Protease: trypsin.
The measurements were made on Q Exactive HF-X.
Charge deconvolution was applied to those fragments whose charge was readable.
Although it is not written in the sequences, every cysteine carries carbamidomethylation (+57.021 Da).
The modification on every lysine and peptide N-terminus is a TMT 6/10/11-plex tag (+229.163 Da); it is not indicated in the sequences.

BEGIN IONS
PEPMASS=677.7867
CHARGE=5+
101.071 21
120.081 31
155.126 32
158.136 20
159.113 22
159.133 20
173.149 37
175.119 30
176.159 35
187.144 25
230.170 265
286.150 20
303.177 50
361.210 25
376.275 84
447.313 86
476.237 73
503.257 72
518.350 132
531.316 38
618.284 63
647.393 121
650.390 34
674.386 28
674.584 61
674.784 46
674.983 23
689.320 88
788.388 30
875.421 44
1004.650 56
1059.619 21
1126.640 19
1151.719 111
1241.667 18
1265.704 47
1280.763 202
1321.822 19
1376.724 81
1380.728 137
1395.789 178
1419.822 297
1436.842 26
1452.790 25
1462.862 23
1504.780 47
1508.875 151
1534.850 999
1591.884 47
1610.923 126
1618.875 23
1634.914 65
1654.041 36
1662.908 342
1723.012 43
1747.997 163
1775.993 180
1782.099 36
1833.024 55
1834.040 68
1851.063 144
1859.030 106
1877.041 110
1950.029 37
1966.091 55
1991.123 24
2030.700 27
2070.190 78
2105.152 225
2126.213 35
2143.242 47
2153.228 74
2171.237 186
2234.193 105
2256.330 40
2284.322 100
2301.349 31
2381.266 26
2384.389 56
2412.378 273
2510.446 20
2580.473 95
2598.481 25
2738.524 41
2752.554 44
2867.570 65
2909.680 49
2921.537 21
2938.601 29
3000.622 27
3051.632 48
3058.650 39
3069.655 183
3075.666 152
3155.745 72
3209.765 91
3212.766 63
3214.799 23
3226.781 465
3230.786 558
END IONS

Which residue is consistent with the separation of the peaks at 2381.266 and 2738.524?
The difference is 357.258, which corresponds to lysine (K) with a TMT 6/10/11-plex tag, residue mass 357.258.

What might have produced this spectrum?
MDKNKDDQITLDEFKEAAK
Certainty: firm, 99%
Lower-ranked matches: none

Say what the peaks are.
  1534.850 b7+
  1662.908 b8+
  1419.822 b6+
  230.170 whole tag
  2105.152 b12+
  1280.763 y7+
  1775.993 b9+
  1395.789 y8+
  1747.997 a9+
  1508.875 y9+
  1851.063 y12+
  518.350 y3+
  647.393 y4+
  1151.719 y6+
  1877.041 b10+
  1859.030 b10-H2O+
  2234.193 b13+
  447.313 y2+
  376.275 y1+
  476.237 b2+
  1834.040 y12-NH3+
  1634.914 a8+
  2867.570 b16+
  674.584 parent-NH3^5 isotope
  1004.650 y5+
  1966.091 y13+
  2909.680 y17+
  674.784 parent-NH3^5 2nd isotope
  1723.012 y11+
  2738.524 b15+
  120.081 imm. F
  2938.601 b17+
  674.386 parent-NH3^5
  2381.266 b14+
  361.210 b1+
  674.983 parent-NH3^5 3rd isotope
  101.071 imm. Q